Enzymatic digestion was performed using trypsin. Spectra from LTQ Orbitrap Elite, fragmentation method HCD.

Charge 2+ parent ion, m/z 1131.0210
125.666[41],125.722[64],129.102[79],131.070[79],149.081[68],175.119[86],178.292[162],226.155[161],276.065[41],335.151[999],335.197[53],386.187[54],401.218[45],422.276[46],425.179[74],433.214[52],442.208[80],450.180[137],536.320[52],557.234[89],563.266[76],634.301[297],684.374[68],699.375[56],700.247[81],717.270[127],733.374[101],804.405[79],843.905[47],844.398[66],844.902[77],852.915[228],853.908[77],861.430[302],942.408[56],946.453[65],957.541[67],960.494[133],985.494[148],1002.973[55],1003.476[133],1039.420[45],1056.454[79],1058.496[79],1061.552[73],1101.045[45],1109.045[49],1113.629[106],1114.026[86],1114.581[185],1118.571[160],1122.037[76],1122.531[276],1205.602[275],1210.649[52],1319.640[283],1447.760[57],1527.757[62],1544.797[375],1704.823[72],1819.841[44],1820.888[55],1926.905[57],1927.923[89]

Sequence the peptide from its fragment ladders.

From precursor m/z 1131.0210 and charge 2+, the neutral mass comes to 2260.027 Da.

y series | from C-terminus | start H2O + H+ (19.018):
y1 175.119: +156.101 = R
y2 335.151: +160.032 = C(+57.02)
y3 450.180: +115.029 = D
y4 563.266: +113.086 = L/I
y5 634.301: +71.035 = A
y6 733.374: +99.073 = V
y7 804.405: +71.031 = A
y8 861.430: +57.025 = G
y9 960.494: +99.064 = V
y10 1061.552: +101.058 = T
y11 1118.571: +57.019 = G
y12 1205.602: +87.031 = S
y13 1319.640: +114.038 = N
y15 1544.797: +225.157 = a gap that fits K + P (order open)
y16 1704.823: +160.026 = C(+57.02)
y17 1819.841: +115.018 = D
What is left from the last y ion to MH+: 441.19 = a gap, left open

b ions in order from the N-terminus, measured from a proton (1.007):
b? 442.208: +441.201 = a gap, left open
b? 557.234: +115.026 = D
b? 717.270: +160.036 = C(+57.02)
b? 942.408: +225.138 = a gap that fits K + P (order open)
b? 1056.454: +114.046 = N
b? 1926.905: +870.451 = a gap, left open
Mass difference, last b ion to MH+ minus H2O: 316.12 = a gap that fits C(+57.02) + R (order open)

Combined: [gap 441.201]DC(cam)[gap 225.138]NSGTVGAVALDC(cam)R. These steps give only the mass of each gap. Each L may be isoleucine.

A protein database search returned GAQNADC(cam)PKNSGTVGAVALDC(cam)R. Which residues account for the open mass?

- GAQNA: calculated 441.197, observed 441.201
- PK: calculated 225.148, observed 225.138
The whole peptide comes to 2260.032 Da, against 2260.027 measured.

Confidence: 99%
Peak annotations: 175.119 y1 | 335.151 y2 | 450.180 y3 | 563.266 y4 | 634.301 y5 | 733.374 y6 | 804.405 y7 | 861.430 y8 | 960.494 y9 | 1061.552 y10 | 1118.571 y11 | 1205.602 y12 | 1319.640 y13 | 1447.760 y14 | 1544.797 y15 | 1704.823 y16 | 852.915 y16++ | 1819.841 y17 | 1002.973 y19++ | 442.208 b5 | 557.234 b6 | 717.270 b7 | 942.408 b9 | 1056.454 b10 | 1926.905 b20 | 844.398 y8-NH3 | 1527.757 y15-NH3 | 843.905 y16-H2O++ | 1058.496 y20-NH3++ | 425.179 b5-NH3 | 700.247 b7-NH3 | 1039.420 b10-NH3 | 1122.037 parent-H2O++ | 1122.531 parent-NH3++ | 226.155 internal-PK | 276.065 internal-DC(cam) | 386.187 internal-C(cam)PK | 1927.923 b20 M+1